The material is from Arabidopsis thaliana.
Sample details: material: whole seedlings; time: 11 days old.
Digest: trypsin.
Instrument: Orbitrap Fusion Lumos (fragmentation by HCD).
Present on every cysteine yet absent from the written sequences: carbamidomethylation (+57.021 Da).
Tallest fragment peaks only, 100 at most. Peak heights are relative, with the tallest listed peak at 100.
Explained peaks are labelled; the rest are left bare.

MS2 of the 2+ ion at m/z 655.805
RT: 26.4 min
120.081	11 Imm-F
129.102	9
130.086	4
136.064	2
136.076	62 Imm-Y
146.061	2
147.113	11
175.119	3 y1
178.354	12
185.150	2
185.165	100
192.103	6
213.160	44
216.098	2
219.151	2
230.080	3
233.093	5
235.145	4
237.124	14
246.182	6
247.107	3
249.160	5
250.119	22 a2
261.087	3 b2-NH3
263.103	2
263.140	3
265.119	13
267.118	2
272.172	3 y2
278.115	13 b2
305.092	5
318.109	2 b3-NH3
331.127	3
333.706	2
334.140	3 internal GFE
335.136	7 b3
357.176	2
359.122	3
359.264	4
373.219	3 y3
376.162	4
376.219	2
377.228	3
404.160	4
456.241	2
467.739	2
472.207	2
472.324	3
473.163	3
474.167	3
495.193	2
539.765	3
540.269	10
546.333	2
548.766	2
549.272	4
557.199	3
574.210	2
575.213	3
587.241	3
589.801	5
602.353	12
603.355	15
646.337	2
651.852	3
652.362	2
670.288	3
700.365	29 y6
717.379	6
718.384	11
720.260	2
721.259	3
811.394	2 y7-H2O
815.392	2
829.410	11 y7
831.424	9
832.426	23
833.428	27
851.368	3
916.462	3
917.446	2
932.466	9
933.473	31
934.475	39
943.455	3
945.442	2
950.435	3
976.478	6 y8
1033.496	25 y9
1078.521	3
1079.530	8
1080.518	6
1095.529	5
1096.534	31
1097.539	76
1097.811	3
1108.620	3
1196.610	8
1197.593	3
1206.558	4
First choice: NYGFEPTETPR
Estimated probability: 0.99
Close rivals: none
Formula: C58H83N15O20; Backbone bonds with an ion: 7 of 10; Order not shown by the fragments: N1-Y2, P6-E8
Another precursor seems to contribute: LVYTNDGGEIVK, charge 2, m/z 654.35; its peaks: y1 147.113, b2 213.160, y2 246.182, y3 359.264, y6 602.353, y7 717.379, y8 831.424, y9 932.466, y10 1095.529